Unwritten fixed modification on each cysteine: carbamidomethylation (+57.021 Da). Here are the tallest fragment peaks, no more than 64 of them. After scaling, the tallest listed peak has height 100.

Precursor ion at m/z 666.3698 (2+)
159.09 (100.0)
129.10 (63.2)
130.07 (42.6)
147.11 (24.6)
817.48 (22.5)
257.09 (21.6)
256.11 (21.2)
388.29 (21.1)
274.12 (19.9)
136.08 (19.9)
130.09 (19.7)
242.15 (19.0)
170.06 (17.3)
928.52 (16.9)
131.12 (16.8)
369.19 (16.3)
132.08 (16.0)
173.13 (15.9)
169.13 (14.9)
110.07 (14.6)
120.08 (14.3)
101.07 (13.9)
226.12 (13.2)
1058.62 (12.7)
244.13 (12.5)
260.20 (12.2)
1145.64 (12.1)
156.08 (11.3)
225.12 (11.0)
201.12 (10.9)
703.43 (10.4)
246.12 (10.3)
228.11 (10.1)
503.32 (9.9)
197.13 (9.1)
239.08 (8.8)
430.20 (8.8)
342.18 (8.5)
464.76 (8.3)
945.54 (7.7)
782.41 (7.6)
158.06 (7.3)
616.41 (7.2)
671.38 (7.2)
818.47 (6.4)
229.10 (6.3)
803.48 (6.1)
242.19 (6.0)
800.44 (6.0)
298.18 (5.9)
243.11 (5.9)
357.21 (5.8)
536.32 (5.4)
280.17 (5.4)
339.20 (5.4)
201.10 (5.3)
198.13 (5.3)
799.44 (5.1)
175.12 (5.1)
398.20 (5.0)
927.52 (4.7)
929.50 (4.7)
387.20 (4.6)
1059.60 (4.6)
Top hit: WSLQNSLDKLK (prob. 99%)
Modified residues: none
Calculated mass: 1330.7245 Da
Explained intensity: 58%
Backbone bonds with an ion: 9 of 10
Protein: Gld1 (gcy-1, Q7S3U4)
Residues: 100-110
Species: Neurospora crassa
Observed mass: 1330.725 Da
Stretches of unproven order: W1-S2
Fragment matches: 101.07 [imm. Q] | 129.10 [y1-H2O+] | 130.09 [y1-NH3+] | 147.11 [y1+] | 159.09 [imm. W] | 173.13 [internal SL-CO] | 201.12 [internal SL] | 242.15 [internal LQ] | 242.19 [y2-H2O+] | 243.11 [internal QN] | 244.13 [internal DK] | 246.12 [a2+] | 256.11 [b2-H2O+] | 260.20 [y2+] | 274.12 [b2+] | 357.21 [internal LDK] | 369.19 [b3-H2O+] | 387.20 [b3+] | 388.29 [y3+] | 430.20 [internal NSLD] | 464.76 [y8-NH3++] | 503.32 [y4+] | 616.41 [y5+] | 703.43 [y6+] | 817.48 [y7+] | 927.52 [y8-H2O+] | 928.52 [y8-NH3+] | 945.54 [y8+] | 1058.62 [y9+]

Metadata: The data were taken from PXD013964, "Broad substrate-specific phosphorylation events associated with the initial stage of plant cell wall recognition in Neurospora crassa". Sampled organism(s): Neurospora crassa. Conditions of this sample: strain: FGSC 2489; genotype: wild type; medium: Vogel's salts, pre-grown on 2% sucrose; treatment: D-galacturonic acid + L-rhamnose; dose: 1 mM each; time: 2 minute. The protease here was trypsin. The experiment used Q Exactive as its mass spectrometer.